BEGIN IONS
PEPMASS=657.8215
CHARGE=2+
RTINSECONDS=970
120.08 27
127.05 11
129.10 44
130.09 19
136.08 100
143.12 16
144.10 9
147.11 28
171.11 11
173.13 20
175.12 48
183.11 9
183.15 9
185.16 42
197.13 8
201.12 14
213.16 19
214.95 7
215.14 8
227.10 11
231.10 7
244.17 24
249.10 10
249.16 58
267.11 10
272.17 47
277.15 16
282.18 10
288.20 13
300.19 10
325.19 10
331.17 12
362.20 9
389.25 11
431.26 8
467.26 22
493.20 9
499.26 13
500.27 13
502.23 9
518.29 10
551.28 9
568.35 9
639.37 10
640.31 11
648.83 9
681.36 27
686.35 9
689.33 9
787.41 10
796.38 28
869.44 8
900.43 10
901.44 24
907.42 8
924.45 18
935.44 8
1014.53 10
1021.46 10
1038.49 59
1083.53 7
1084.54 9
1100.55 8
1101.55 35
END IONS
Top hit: YLNQDYETLR, probability 0.99
Mods: none; Elemental formula: C58H87N15O20; Monoisotopic mass: 1313.6252 Da; Mass error: +2.5 ppm; Backbone bonds with an ion: 8 of 9; From protein: Calpain-2 catalytic subunit (Capn2, O08529)
Identified fragments: 175.12: y1, 288.20: y2, 389.25: y3, 518.29: y4, 681.36: y5, 796.38: y6, 924.45: y7, 1038.49: y8, 277.15: b2, 907.42: y7-NH3, 1021.46: y8-NH3, 502.23: b4-NH3, 249.16: a2, 648.83: precursor-H2O++, 136.08: immonium Y
Looks chimeric with: VLSLNTWHGGTK, 2+, precursor 656.85. Ions: 147.11: y1, 213.16: b2, 300.19: b3, 362.20: y4, 499.26: y5, 900.43: y8, 1100.55: y10

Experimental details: The sample was sourced from Mus musculus. Experimental condition: material: bone marrow-derived macrophages; genotype: Asc knockout; treatment: LPS plus ATP; dose: LPS 500 ng/mL, ATP 5 mM; extract: anti-ASC immunoprecipitation. enzyme=trypsin. The measurements used Q Exactive HF as the mass spectrometer and HCD for fragmentation.